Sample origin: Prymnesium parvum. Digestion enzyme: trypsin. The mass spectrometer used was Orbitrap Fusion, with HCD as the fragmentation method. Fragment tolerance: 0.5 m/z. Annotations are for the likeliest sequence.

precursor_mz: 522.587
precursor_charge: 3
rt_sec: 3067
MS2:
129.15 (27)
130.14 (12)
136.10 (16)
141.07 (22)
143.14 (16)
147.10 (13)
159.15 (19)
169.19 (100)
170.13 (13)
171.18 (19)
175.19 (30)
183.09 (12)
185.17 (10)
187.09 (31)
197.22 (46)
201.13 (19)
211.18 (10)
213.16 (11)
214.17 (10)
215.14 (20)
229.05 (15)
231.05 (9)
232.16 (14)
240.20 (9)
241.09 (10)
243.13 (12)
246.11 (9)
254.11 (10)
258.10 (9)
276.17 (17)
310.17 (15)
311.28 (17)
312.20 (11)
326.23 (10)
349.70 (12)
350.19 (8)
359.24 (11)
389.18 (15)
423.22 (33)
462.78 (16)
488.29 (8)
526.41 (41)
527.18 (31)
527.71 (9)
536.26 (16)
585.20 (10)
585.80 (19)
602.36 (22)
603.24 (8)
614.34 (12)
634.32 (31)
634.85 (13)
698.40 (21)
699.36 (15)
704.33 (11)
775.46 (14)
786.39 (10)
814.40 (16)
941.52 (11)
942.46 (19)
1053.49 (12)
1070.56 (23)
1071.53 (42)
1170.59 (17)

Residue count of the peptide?
The peptide is 14 residues long.

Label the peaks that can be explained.
175.19: y1; 276.17: y2; 389.18: y3; 526.41: y4; 698.40: y6; 349.70: y6++; 941.52: y8; 1070.56: y9; 585.20: y10++; 423.22: y11+++; 187.09: b2; 1053.49: y9-NH3; 169.19: b2-H2O; 159.15: a2

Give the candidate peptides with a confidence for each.
ADLPVEQDGDHLTR (99%)

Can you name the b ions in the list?
b2.